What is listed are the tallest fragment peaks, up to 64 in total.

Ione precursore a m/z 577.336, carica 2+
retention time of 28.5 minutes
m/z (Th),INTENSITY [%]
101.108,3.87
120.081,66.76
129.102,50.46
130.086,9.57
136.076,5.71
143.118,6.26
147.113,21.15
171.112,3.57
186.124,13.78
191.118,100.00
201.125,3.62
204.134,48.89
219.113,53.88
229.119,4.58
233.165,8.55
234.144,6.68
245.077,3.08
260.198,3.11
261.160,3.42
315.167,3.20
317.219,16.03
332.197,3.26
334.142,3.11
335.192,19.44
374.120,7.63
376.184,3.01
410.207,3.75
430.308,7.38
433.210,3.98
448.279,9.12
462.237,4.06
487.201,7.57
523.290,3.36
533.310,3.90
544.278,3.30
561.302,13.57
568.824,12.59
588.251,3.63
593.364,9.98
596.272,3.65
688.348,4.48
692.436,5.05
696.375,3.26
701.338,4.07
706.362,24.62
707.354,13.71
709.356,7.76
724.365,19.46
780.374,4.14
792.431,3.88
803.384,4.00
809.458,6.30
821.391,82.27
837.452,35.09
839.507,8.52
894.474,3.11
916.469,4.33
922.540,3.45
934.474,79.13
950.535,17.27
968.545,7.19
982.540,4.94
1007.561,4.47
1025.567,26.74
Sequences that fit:
* KGEFVYLIGK (near certain)
Modified residues: none; Elemental formula: C56H88N12O14; Calculated monoisotopic mass: 1152.6543 Da; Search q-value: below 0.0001; From protein: Cell division ATP-binding protein FtsE (Celly_2285, F0RGB4); Location: 30-39; Taxon: Cellulophaga lytica; Measured neutral mass: 1152.657 Da; Residues whose order the peaks leave open: none
Annotated peaks: 101.11 (a1); 120.08 (immonium F); 129.10 (y1-H2O); 130.09 (y1-NH3); 136.08 (immonium Y); 143.12 (int. IG-CO); 147.11 (y1); 171.11 (int. IG); 186.12 (b2); 204.13 (y2); 315.17 (b3); 317.22 (y3); 334.14 (int. GEF); 376.18 (int. EFV); 410.21 (int. FVY); 430.31 (y4); 433.21 (int. GEFV); 462.24 (b4); 523.29 (int. FVYL); 533.31 (a5); 544.28 (b5-NH3); 561.30 (b5); 568.82 (p-NH3(2+)); 593.36 (y5); 692.44 (y6); 696.38 (a6); 706.36 (b6-H2O); 724.37 (b6); 809.46 (a7); 837.45 (b7); 839.51 (y7); 922.54 (a8); 950.54 (b8); 968.55 (y8); 1007.56 (b9); 1025.57 (y9)
Apparently also in the isolation window: AFLDEELTSK, charge 2, m/z 576.80; its peaks: 219.11 (b2); 234.14 (y2); 332.20 (b3); 335.19 (y3); 448.28 (y4); 821.39 (y7); 934.47 (y8)

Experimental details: The study covers Cellulophaga lytica and Pseudosulfitobacter pseudonitzschiae. Proteolytic enzyme: trypsin. Measured on Orbitrap Exploris 480 (HCD).